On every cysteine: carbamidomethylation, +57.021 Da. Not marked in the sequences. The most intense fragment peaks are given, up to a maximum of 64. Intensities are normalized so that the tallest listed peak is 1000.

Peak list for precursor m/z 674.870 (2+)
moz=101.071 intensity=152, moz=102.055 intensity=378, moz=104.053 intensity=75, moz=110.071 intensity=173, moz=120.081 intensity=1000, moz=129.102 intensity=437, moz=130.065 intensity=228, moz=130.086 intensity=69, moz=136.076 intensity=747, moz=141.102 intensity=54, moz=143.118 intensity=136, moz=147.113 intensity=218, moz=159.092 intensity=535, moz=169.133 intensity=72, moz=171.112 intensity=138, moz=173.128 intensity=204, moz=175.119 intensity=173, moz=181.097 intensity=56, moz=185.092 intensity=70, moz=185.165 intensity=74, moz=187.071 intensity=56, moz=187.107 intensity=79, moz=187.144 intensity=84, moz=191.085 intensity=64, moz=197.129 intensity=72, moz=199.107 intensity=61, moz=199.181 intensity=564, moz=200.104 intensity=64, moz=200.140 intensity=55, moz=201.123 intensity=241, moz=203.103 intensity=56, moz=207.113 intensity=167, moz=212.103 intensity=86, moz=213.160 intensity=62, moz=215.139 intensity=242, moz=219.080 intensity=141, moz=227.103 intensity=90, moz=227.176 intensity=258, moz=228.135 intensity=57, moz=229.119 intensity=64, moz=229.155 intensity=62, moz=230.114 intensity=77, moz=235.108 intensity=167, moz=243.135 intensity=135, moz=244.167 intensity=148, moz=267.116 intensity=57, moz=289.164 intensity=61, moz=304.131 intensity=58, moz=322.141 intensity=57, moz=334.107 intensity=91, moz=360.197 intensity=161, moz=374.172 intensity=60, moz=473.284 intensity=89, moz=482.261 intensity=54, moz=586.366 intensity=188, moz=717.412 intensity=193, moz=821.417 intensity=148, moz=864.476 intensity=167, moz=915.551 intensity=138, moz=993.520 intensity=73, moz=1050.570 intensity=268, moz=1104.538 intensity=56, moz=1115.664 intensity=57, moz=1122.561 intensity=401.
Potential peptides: {"LIEEFMLLANR": "almost certain"}
Chemical formula: C61H101N15O17S
Matched intensity: 36%
Bond coverage: 9 of 10
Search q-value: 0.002
Order taken from the database: none
Peak annotations:
moz=101.071 intensity=152 id=unknown, moz=102.055 intensity=378 id=imm(E), moz=104.053 intensity=75 id=imm(M), moz=110.071 intensity=173 id=unknown, moz=120.081 intensity=1000 id=imm(F), moz=129.102 intensity=437 id=unknown, moz=130.065 intensity=228 id=unknown, moz=130.086 intensity=69 id=unknown, moz=136.076 intensity=747 id=unknown, moz=141.102 intensity=54 id=unknown, moz=143.118 intensity=136 id=unknown, moz=147.113 intensity=218 id=unknown, moz=159.092 intensity=535 id=unknown, moz=169.133 intensity=72 id=unknown, moz=171.112 intensity=138 id=unknown, moz=173.128 intensity=204 id=unknown, moz=175.119 intensity=173 id=y1, moz=181.097 intensity=56 id=unknown, moz=185.092 intensity=70 id=unknown, moz=185.165 intensity=74 id=unknown, moz=187.071 intensity=56 id=unknown, moz=187.107 intensity=79 id=unknown, moz=187.144 intensity=84 id=unknown, moz=191.085 intensity=64 id=unknown, moz=197.129 intensity=72 id=unknown, moz=199.107 intensity=61 id=unknown, moz=199.181 intensity=564 id=a2, moz=200.104 intensity=64 id=unknown, moz=200.140 intensity=55 id=unknown, moz=201.123 intensity=241 id=unknown, moz=203.103 intensity=56 id=unknown, moz=207.113 intensity=167 id=unknown, moz=212.103 intensity=86 id=unknown, moz=213.160 intensity=62 id=unknown, moz=215.139 intensity=242 id=unknown, moz=219.080 intensity=141 id=unknown, moz=227.103 intensity=90 id=unknown, moz=227.176 intensity=258 id=b2, moz=228.135 intensity=57 id=unknown, moz=229.119 intensity=64 id=unknown, moz=229.155 intensity=62 id=unknown, moz=230.114 intensity=77 id=unknown, moz=235.108 intensity=167 id=unknown, moz=243.135 intensity=135 id=unknown, moz=244.167 intensity=148 id=unknown, moz=267.116 intensity=57 id=unknown, moz=289.164 intensity=61 id=y2, moz=304.131 intensity=58 id=unknown, moz=322.141 intensity=57 id=unknown, moz=334.107 intensity=91 id=unknown, moz=360.197 intensity=161 id=y3, moz=374.172 intensity=60 id=unknown, moz=473.284 intensity=89 id=y4, moz=482.261 intensity=54 id=unknown, moz=586.366 intensity=188 id=y5, moz=717.412 intensity=193 id=y6, moz=821.417 intensity=148 id=unknown, moz=864.476 intensity=167 id=y7, moz=915.551 intensity=138 id=unknown, moz=993.520 intensity=73 id=y8, moz=1050.570 intensity=268 id=unknown, moz=1104.538 intensity=56 id=y9-H2O, moz=1115.664 intensity=57 id=unknown, moz=1122.561 intensity=401 id=y9.

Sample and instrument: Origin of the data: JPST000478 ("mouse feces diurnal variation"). The study examines diurnal variation of the mouse fecal metaproteome. Feces were collected at several time points of the day (T1–T3) on several days (D1–D3), apparently from several mice, and analysed by shotgun proteomics. The sample: organism: Mus musculus; material: feces. The digestion used trypsin. Data were collected on Q Exactive.